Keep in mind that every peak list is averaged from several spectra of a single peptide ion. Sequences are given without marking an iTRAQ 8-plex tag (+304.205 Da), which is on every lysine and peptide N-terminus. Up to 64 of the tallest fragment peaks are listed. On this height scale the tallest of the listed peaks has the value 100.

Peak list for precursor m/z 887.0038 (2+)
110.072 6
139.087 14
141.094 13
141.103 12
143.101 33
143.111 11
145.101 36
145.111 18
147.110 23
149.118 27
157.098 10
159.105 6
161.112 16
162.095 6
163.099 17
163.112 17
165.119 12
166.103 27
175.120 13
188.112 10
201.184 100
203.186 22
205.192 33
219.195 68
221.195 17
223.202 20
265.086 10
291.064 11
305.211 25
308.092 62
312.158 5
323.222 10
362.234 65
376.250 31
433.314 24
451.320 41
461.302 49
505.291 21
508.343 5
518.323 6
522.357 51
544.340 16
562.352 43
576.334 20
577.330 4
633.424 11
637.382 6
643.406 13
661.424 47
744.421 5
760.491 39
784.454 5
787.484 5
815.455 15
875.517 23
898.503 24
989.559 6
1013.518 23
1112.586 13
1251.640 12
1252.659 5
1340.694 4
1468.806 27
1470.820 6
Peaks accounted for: {"cleaved tag": 305.211, "b1": 362.234, "a2": 433.314, "y1": 451.320, "b2": 461.302, "y2": 522.357, "b3-H2O": 544.340, "b3": 562.352, "a4": 633.424, "y3": 637.382, "b4-H2O": 643.406, "b4": 661.424, "b5": 760.491, "y4": 784.454, "b6": 875.517, "y5": 898.503, "b7": 989.559, "y6": 1013.518, "y7": 1112.586, "b9": 1251.640, "b9 isotope": 1252.659}
Top candidate: GVTVVN[Deamidated]NFDAK
ID confidence: almost certain
Modifications: deamidation on N6
Molecular formula: C65[13C]14H129N19[15N]2O24
Theoretical neutral mass: 1771.9930 Da
Matched intensity: 39%
Bonds covered: 10 of 10
Protein: Outer membrane lipoprotein Blc (blc, P0A901)
Taxon: Escherichia coli
Residues the ladder does not order: none

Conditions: Derived from Escherichia coli. Fragmentation: HCD.